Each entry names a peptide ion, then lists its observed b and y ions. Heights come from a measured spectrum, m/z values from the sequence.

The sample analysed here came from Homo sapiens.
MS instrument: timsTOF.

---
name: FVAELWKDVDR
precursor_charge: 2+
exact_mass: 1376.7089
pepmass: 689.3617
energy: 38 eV
Mz: [247.144, 290.146, 318.181, 389.214, 447.224, 504.241, 632.336, 746.387, 818.416, 931.500, 989.509, 1060.542, 1131.579]
RelativeIntensity: [49, 38, 100, 58, 51, 59, 70, 19, 100, 44, 26, 19, 82]
assignment: ["b2", "y2", "b3", "y3", "b4", "y4", "y5", "b6", "y6", "y7", "b8", "y8", "y9"]

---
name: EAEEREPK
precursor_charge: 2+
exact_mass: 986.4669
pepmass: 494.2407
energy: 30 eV
Mz: [244.166, 529.309, 615.273, 658.352, 744.316, 787.394, 841.369, 858.432]
RelativeIntensity: [67, 87, 18, 44, 100, 90, 95, 52]
assignment: ["y2", "y4", "b5", "y5", "b6", "y6", "b7", "y7"]

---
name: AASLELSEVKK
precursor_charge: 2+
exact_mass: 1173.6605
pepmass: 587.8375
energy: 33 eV
Mz: [275.208, 374.276, 472.240, 503.319, 585.324, 590.351, 672.356, 703.435, 832.477, 945.562, 1028.562, 1032.594, 1103.631]
RelativeIntensity: [26, 23, 23, 25, 16, 51, 17, 100, 29, 14, 3, 35, 36]
assignment: ["y2", "y3", "b5", "y4", "b6", "y5", "b7", "y6", "y7", "y8", "b10", "y9", "y10"]

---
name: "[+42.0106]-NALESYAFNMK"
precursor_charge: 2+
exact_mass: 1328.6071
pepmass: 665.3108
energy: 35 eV
Mz: [228.098, 278.153, 392.196, 470.225, 539.265, 610.302, 773.365, 791.357, 860.397, 989.440, 1102.524, 1183.509]
RelativeIntensity: [74, 34, 54, 42, 100, 40, 17, 39, 60, 84, 16, 33]
assignment: ["b2", "y2", "y3", "b4", "y4", "y5", "y6", "b7", "y7", "y8", "y9", "b10"]

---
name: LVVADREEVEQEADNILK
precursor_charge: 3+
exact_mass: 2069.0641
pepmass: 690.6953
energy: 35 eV
Mz: [213.160, 498.292, 644.325, 673.388, 699.349, 879.929, 912.479, 929.463, 930.489, 1011.547, 1059.532]
RelativeIntensity: [62, 84, 57, 44, 100, 53, 42, 62, 64, 64, 79]
assignment: ["b2", "b5", "y11++", "y6", "b12++", "y15++", "b8", "y16++", "y8", "b9", "y9"]

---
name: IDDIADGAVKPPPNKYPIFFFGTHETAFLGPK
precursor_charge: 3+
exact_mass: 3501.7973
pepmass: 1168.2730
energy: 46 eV
Mz: [414.271, 457.229, 643.293, 771.352, 799.904, 847.941, 870.420, 953.009, 998.515, 1026.544, 1173.612, 1366.734]
RelativeIntensity: [65, 76, 79, 24, 74, 65, 54, 60, 52, 100, 13, 64]
assignment: ["y4", "b4", "b6", "b8", "y14++", "b16++", "b9", "b18++", "b10", "b19++", "b21++", "y24++"]

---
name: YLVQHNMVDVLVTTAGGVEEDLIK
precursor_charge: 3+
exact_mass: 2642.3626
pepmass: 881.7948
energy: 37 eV
Mz: [373.281, 550.763, 600.298, 616.822, 617.350, 656.840, 706.374, 746.393, 756.898, 899.961, 902.483, 959.504, 1030.542, 1100.519, 1131.589, 1199.588, 1232.637, 1312.672]
RelativeIntensity: [49, 100, 42, 15, 31, 45, 30, 32, 41, 63, 7, 56, 35, 34, 40, 29, 34, 13]
assignment: ["y3", "b9++", "b10++", "y12++", "y5", "b11++", "b12++", "y6", "b13++", "b17++", "y8", "y9", "y10", "b9", "y11", "b10", "y12", "b11"]